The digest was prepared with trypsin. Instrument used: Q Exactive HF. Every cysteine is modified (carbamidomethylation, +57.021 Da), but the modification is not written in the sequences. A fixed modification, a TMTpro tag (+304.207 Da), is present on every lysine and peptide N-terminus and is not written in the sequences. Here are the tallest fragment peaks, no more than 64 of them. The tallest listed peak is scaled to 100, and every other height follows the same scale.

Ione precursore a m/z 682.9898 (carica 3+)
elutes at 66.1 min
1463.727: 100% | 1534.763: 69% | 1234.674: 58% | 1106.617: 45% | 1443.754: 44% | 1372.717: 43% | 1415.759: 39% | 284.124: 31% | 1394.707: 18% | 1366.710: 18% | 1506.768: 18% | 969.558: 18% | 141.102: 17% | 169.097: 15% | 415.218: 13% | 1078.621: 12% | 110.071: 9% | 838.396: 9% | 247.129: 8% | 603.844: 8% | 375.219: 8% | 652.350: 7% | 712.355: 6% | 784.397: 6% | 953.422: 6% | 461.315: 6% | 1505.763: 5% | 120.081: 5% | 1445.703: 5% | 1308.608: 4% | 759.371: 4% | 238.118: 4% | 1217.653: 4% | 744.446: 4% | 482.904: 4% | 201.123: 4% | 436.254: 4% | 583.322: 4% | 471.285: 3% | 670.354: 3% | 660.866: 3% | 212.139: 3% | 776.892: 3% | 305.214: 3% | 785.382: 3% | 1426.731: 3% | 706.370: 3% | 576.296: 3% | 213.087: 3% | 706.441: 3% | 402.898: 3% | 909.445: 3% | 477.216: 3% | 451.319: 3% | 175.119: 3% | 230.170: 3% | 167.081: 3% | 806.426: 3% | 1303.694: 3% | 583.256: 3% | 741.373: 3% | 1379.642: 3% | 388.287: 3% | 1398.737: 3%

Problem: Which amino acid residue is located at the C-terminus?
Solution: L/I = leucine or isoleucine.

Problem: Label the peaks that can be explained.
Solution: 110.071 is Imm-H, 141.102 is int(AP-CO), 169.097 is int(AP), 247.129 is y2, 284.124 is int(PAD), 305.214 is whole tag, 415.218 is y4, 461.315 is b1, 744.446 is b3, 909.445 is b13-H3PO4²⁺, 969.558 is b5, 1078.621 is a6, 1106.617 is b6, 1217.653 is b7-NH3, 1234.674 is b7, 1366.710 is a8, 1394.707 is b8, 1463.727 is b9-H3PO4, 1534.763 is b10-H3PO4

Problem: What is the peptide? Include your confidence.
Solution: RPWPQHQCS[+79.9663]APADL [99%]

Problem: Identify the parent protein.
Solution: Protein phosphatase 1E (Ppm1e, Q80Z30), residues 524 to 537.

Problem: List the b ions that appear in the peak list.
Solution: b1, b3, b5, b6, b7 and b8.

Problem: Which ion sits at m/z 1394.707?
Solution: mz=1394.707; ion=b8; description=the first 8 residues (RPWPQHQC), charge 1+